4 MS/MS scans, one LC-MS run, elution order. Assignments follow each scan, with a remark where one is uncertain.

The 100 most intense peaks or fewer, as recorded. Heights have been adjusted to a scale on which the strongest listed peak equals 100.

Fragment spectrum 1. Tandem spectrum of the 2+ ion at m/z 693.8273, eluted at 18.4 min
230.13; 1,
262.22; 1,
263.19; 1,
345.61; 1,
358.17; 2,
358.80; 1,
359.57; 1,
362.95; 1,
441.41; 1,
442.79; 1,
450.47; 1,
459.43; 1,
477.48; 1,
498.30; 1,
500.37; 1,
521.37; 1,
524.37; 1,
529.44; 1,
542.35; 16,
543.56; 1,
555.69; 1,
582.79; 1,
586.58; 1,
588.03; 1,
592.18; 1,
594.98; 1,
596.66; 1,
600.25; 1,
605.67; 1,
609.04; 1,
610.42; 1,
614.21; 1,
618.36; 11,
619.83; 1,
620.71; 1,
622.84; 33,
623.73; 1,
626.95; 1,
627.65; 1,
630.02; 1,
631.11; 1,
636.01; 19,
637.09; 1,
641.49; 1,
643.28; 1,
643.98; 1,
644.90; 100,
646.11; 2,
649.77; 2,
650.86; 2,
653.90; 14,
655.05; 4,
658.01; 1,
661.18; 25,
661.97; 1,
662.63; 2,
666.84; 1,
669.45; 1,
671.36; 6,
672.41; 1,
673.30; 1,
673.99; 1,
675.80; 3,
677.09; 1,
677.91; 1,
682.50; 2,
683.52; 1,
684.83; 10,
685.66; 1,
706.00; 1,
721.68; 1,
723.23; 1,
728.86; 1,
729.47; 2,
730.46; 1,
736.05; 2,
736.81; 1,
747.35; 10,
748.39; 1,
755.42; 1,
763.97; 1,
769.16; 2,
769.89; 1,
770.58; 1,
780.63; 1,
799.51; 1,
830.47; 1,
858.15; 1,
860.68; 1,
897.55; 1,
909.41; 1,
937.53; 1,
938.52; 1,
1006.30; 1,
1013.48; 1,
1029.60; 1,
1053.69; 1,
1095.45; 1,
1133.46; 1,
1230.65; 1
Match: [TMT6plex]-QTT[Phospho]EPASSTR 90%; [TMT6plex]-QT[Phospho]TEPASSTR 5%
Localization is not certain.
Modified residues: a TMT 6/10/11-plex tag on the N-terminus and phosphorylation on T3; Calculated monoisotopic mass: 1385.6391 Da; Protein: Synaptotagmin-6 (Syt6, Q9R0N8); Precursor neutral mass: 1385.640 Da
Ion assignments under the best match: 618.36 y6; 747.35 y7; 769.16 b4; 542.35 b3-H3PO4; 671.36 b4-H3PO4; 644.90 prec-H3PO4++; 684.83 prec-H2O++; 672.41 b4-H3PO4 M+1; 748.39 y7 M+1

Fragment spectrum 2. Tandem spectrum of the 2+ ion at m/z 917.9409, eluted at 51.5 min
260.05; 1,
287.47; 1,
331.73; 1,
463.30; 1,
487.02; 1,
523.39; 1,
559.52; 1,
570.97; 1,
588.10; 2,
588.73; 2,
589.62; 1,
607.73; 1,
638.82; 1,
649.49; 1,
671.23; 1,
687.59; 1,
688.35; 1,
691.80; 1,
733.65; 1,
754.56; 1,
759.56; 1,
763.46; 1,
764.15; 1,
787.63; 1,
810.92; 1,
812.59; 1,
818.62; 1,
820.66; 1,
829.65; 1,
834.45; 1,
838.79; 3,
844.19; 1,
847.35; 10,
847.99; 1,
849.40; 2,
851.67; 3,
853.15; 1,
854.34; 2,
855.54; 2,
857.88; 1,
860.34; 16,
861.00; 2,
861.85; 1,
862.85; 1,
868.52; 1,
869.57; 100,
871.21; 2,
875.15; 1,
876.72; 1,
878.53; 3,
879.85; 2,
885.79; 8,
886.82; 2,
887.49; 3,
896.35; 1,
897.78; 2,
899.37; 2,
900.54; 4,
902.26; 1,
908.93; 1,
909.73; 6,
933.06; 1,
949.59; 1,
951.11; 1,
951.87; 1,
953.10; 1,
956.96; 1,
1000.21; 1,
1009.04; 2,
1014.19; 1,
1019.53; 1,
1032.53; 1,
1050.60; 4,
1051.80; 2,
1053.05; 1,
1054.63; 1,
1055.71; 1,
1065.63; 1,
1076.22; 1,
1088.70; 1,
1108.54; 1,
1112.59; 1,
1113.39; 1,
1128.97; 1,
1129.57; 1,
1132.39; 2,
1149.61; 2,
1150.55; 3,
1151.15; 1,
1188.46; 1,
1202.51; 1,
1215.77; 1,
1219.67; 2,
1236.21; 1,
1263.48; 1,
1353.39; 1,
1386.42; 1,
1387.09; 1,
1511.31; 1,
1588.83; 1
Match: [TMT6plex]-TS[Phospho]TSVTSVNQASTSR 25%; [TMT6plex]-TSTS[Phospho]VTSVNQASTSR 20%; [TMT6plex]-TST[Phospho]SVTSVNQASTSR 10%; [TMT6plex]-T[Phospho]STSVTSVNQASTSR 5%
Localization is not certain.
Precursor neutral mass: 1833.867 Da
Ion assignments under the best match: 1050.60 y10; 1132.39 y11-NH3; 588.10 b4-H3PO4; 1051.80 y10 M+1

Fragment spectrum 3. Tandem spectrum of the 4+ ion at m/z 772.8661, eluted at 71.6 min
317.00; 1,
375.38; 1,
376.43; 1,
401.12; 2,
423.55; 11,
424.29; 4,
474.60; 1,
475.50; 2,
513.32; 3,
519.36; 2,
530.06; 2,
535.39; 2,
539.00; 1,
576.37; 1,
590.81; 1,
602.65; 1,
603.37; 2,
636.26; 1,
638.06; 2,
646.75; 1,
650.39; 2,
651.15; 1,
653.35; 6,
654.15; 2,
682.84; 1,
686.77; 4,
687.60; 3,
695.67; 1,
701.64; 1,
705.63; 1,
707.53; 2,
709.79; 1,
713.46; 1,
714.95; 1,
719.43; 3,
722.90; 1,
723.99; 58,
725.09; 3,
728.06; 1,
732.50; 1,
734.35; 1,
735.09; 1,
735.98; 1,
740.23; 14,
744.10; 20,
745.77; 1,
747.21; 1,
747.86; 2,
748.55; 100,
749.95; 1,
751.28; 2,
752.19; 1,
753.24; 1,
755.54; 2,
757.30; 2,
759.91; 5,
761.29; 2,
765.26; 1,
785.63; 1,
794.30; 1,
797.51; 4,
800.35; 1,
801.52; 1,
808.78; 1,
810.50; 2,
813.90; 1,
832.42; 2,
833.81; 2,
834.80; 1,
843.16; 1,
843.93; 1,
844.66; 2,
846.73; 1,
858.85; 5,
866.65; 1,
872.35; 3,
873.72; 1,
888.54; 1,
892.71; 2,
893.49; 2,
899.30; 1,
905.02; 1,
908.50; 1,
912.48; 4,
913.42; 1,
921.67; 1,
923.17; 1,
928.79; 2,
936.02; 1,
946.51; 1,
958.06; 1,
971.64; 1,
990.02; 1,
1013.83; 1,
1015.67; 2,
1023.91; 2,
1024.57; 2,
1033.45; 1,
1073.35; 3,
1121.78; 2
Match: [Acetyl]-M[Oxidation]TLPHS[Phospho]PGSAGEPQASQTVQVHRLEHR 60%; [Acetyl]-M[Oxidation]TLPHSPGS[Phospho]AGEPQASQTVQVHRLEHR 20%; [Acetyl]-M[Oxidation]T[Phospho]LPHSPGSAGEPQASQTVQVHRLEHR 10%
Localization is not certain.
Protein: Myomesin-3 (Myom3, A2ABU4); Precursor neutral mass: 3087.435 Da
Ion assignments under the best match: 723.99 y20-H2O+++; 603.37 b12-H3PO4++; 858.85 b17-H3PO4++; 748.55 prec-H3PO4++++

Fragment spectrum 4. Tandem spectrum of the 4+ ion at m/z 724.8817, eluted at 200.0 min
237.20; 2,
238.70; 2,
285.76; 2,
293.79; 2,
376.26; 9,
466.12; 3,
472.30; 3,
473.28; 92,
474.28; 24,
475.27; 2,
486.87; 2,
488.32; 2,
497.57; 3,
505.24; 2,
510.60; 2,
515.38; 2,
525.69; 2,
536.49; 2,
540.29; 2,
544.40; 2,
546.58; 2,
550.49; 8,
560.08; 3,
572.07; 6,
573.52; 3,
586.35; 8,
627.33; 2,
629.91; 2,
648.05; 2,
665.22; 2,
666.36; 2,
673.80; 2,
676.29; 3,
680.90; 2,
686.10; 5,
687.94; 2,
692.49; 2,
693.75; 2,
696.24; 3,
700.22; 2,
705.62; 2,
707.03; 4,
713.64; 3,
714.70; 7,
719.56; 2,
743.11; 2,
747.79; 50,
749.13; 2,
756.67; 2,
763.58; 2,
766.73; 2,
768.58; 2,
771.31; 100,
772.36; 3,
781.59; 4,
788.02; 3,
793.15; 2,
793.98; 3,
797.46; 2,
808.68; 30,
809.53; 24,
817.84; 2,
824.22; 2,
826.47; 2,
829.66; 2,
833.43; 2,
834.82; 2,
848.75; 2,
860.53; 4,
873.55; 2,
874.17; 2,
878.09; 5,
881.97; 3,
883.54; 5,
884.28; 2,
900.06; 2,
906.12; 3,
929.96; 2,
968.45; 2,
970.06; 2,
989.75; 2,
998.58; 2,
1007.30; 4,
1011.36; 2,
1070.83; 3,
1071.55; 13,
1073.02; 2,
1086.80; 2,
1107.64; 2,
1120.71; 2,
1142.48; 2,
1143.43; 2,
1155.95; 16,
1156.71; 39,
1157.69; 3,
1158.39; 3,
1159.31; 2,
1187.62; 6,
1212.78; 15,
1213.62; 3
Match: [TMT6plex]-GVS[Phospho]FGSGQLPPYDHLFEVALPK[TMT6plex] 85%; [TMT6plex]-GVSFGS[Phospho]GQLPPYDHLFEVALPK[TMT6plex] 10%
Localization is not certain.
Modified residues: a TMT 6/10/11-plex tag on the N-terminus, phosphorylation on S3 and a TMT 6/10/11-plex tag on K22; Calculated monoisotopic mass: 2895.4978 Da; Protein: Hamartin (Tsc1, Q9EP53); Precursor neutral mass: 2895.498 Da
Ion assignments under the best match: 376.26 y1; 473.28 y2; 586.35 y3; 878.09 y13++; 998.58 y15++; 1155.95 b19++; 1212.78 b20++; 474.28 y2 M+1

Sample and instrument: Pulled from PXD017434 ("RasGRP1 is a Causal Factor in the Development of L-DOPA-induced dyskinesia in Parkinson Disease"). This one is from Mus musculus. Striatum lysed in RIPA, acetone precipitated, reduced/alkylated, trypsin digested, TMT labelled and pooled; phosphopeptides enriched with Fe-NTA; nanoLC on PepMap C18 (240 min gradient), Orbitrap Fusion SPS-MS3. Recorded for this sample: material: striatum; treatment: L-DOPA; extract: phosphopeptide enrichment (Fe-NTA). The enzyme used for digestion was trypsin. Fragmentation was carried out by CID, with Orbitrap Fusion as the instrument. MS2 resolution: low (0.5 m/z tolerance).